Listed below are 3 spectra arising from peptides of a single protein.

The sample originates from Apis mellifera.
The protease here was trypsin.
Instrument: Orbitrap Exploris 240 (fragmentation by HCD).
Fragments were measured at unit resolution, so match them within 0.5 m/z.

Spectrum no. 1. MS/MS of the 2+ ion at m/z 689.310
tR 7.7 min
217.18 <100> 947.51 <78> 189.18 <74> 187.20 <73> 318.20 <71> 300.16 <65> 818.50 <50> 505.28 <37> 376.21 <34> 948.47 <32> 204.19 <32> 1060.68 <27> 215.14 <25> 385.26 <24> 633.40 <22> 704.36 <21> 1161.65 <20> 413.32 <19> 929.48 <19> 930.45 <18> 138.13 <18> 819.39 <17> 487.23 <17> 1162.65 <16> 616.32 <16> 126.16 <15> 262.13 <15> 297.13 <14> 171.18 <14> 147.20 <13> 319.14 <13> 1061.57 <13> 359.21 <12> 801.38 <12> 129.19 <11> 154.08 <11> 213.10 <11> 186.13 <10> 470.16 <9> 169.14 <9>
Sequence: SETIENAQENDK [99%]
Assignments:
217.18 <100>(b2) 947.51 <78>(y8) 189.18 <74>(a2) 187.20 <73>(?) 318.20 <71>(b3) 300.16 <65>(b3-H2O) 818.50 <50>(y7) 505.28 <37>(y4) 376.21 <34>(y3) 948.47 <32>(y8 13C) 204.19 <32>(?) 1060.68 <27>(y9) 215.14 <25>(?) 385.26 <24>(?) 633.40 <22>(y5) 704.36 <21>(y6) 1161.65 <20>(y10) 413.32 <19>(b4-H2O) 929.48 <19>(y8-H2O) 930.45 <18>(?) 138.13 <18>(?) 819.39 <17>(y7 13C) 487.23 <17>(y4-H2O) 1162.65 <16>(y10 13C) 616.32 <16>(y5-NH3) 126.16 <15>(?) 262.13 <15>(y2) 297.13 <14>(?) 171.18 <14>(?) 147.20 <13>(y1) 319.14 <13>(?) 1061.57 <13>(y9 13C) 359.21 <12>(y3-NH3) 801.38 <12>(y7-NH3) 129.19 <11>(y1-H2O) 154.08 <11>(?) 213.10 <11>(?) 186.13 <10>(?) 470.16 <9>(?) 169.14 <9>(?)

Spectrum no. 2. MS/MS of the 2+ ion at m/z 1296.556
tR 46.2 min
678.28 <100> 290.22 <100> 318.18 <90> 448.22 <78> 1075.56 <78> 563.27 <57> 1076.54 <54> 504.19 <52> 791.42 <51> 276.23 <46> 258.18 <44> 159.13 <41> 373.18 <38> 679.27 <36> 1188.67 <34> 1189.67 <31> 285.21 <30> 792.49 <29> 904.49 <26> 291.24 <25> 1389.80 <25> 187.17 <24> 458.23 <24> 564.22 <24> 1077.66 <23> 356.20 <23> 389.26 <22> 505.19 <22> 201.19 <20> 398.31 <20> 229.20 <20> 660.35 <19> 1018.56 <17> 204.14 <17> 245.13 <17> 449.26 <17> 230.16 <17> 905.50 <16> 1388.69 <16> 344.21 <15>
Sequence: MWADIDNDNEAEIGNLIDDGDEK [99%]
Assignments:
678.28 <100>(y6) 290.22 <100>(a2) 318.18 <90>(b2) 448.22 <78>(y4) 1075.56 <78>(y10) 563.27 <57>(y5) 1076.54 <54>(y10 13C) 504.19 <52>(b4) 791.42 <51>(y7) 276.23 <46>(y2) 258.18 <44>(y2-H2O) 159.13 <41>(immonium W) 373.18 <38>(?) 679.27 <36>(y6 13C) 1188.67 <34>(y11) 1189.67 <31>(y11 13C) 285.21 <30>(?) 792.49 <29>(y7 13C) 904.49 <26>(y8) 291.24 <25>(?) 1389.80 <25>(?) 187.17 <24>(?) 458.23 <24>(?) 564.22 <24>(y5 13C) 1077.66 <23>(?) 356.20 <23>(?) 389.26 <22>(b3) 505.19 <22>(b4 13C) 201.19 <20>(?) 398.31 <20>(?) 229.20 <20>(?) 660.35 <19>(y6-H2O) 1018.56 <17>(y9) 204.14 <17>(?) 245.13 <17>(?) 449.26 <17>(y4 13C) 230.16 <17>(?) 905.50 <16>(y8 13C) 1388.69 <16>(y13) 344.21 <15>(?)

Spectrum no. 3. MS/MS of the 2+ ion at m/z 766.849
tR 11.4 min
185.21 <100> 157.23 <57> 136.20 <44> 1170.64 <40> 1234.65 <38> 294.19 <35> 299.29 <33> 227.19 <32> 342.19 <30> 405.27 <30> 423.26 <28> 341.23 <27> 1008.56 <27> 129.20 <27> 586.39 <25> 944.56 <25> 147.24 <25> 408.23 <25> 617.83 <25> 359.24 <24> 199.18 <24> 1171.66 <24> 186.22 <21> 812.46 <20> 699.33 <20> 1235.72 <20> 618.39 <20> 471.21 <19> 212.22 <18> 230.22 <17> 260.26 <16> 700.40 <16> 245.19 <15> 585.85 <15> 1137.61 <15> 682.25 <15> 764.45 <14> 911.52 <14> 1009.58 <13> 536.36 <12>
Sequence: IANPEDENNIEM(+15.99)K [99%]
Assignments:
185.21 <100>(b2) 157.23 <57>(a2) 136.20 <44>(?) 1170.64 <40>(?) 1234.65 <38>(y10) 294.19 <35>(y2) 299.29 <33>(b3) 227.19 <32>(?) 342.19 <30>(?) 405.27 <30>(y3-H2O) 423.26 <28>(y3) 341.23 <27>(?) 1008.56 <27>(y8) 129.20 <27>(y1-H2O) 586.39 <25>(?) 944.56 <25>(?) 147.24 <25>(y1) 408.23 <25>(?) 617.83 <25>(y10++) 359.24 <24>(?) 199.18 <24>(?) 1171.66 <24>(?) 186.22 <21>(?) 812.46 <20>(?) 699.33 <20>(?) 1235.72 <20>(y10 13C) 618.39 <20>(?) 471.21 <19>(?) 212.22 <18>(?) 230.22 <17>(?) 260.26 <16>(?) 700.40 <16>(?) 245.19 <15>(?) 585.85 <15>(?) 1137.61 <15>(y9) 682.25 <15>(?) 764.45 <14>(y6) 911.52 <14>(?) 1009.58 <13>(y8 13C) 536.36 <12>(y4)

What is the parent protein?
Zinc finger protein on ecdysone puffs isoform X1 (LOC408565, A0A7M7R4I6).

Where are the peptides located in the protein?
SETIENAQENDK (601-612), IANPEDENNIEMK (623-635), MWADIDNDNEAEIGNLIDDGDEK (697-719).

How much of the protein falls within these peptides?
Together they cover 48 out of 760 residues (6%).